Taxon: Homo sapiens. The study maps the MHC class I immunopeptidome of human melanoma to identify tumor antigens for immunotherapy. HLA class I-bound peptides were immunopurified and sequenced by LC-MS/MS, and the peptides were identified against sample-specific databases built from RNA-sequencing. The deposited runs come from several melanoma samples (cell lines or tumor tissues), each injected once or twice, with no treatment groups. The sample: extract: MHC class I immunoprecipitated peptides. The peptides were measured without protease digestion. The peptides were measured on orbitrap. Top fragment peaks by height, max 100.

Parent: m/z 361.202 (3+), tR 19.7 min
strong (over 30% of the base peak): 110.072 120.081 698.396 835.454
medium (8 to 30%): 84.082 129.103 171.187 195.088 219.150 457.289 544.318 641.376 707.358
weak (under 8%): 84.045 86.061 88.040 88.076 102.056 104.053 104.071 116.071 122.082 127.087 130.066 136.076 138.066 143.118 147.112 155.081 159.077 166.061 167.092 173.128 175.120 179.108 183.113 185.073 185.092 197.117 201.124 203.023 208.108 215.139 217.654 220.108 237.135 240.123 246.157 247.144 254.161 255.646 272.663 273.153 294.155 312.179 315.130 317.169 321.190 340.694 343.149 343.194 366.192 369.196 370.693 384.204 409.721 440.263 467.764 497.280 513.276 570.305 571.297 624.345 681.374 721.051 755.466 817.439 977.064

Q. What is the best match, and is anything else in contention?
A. FVHGPSPRGK
Confidence in the match: very high, 99%
Could also be: none

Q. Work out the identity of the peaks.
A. 84.08: imm(K-NH3), 110.07: imm(H), 120.08: imm(F), 127.09: internal GP-CO, 129.10: y1-H2O, 147.11: y1, 155.08: internal GP, 167.09: internal HG-CO, 185.09: internal PS, 195.09: internal HG, 219.15: a2, 237.14: internal VH, 247.14: b2, 254.16: internal PR, 272.66: y5++, 294.16: internal VHG, 312.18: y6-H2O++, 321.19: y6++, 340.69: y7-H2O++, 366.19: b3-H2O, 384.20: b3, 409.72: y8-NH3++, 440.26: y4-NH3, 457.29: y4, 467.76: y9++, 544.32: y5, 624.35: y6-NH3, 641.38: y6, 681.37: y7-NH3, 698.40: y7, 817.44: y8-H2O, 835.45: y8